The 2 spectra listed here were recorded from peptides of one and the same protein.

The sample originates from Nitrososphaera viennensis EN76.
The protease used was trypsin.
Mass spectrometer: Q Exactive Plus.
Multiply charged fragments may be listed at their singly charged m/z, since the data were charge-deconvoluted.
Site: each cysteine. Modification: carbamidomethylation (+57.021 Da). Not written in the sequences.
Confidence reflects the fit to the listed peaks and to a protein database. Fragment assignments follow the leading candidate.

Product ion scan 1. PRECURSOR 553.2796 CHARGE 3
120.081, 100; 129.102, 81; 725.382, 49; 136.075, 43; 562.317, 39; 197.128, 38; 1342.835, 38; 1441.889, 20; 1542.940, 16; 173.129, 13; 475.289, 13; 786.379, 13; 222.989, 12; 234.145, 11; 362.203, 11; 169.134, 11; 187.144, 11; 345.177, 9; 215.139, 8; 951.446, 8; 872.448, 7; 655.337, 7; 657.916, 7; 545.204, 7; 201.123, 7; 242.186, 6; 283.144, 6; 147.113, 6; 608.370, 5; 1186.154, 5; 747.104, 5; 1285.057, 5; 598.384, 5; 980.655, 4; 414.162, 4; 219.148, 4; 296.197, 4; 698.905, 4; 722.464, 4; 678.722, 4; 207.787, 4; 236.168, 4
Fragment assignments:
- 120.081: imm(F)
- 129.102: y(1)-H2O
- 725.382: y(6)
- 136.075: imm(Y)
- 562.317: y(5)
- 173.129: internal SL-CO
- 475.289: y(4)
- 786.379: b(7)
- 234.145: y(2)
- 362.203: y(3)
- 345.177: y(3)-NH3
- 872.448: y(7)
- 655.337: b(6)
- 545.204: internal PSDNM
- 201.123: internal SL
- 242.186: b(2)
- 147.113: y(1)
- 414.162: internal PSDN
Top hit: LKPSDNMFYSLQSK, very strong, 99%

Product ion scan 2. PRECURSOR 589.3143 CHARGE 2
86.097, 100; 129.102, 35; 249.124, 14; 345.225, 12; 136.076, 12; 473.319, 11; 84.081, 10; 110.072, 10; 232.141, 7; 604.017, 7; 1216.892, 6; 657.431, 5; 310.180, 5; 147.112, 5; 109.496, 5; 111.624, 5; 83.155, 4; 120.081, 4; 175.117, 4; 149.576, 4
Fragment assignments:
- 86.097: imm(L/I)
- 249.124: a(2)
- 345.225: y(3)
- 473.319: y(4)
- 84.081: imm(K-NH3)
- 232.141: y(2)
- 657.431: y(6)
- 120.081: imm(F)
- 175.117: y(1)
Top hit: EFEDAIKIGR, very strong, 99%

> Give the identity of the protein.
Putative fumarate hydratase (fumC, A0A060HQS5).

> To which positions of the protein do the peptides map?
EFEDAIKIGR (175-184), LKPSDNMFYSLQSK (256-269).

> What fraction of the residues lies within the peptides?
24 of 461 residues; coverage 5%.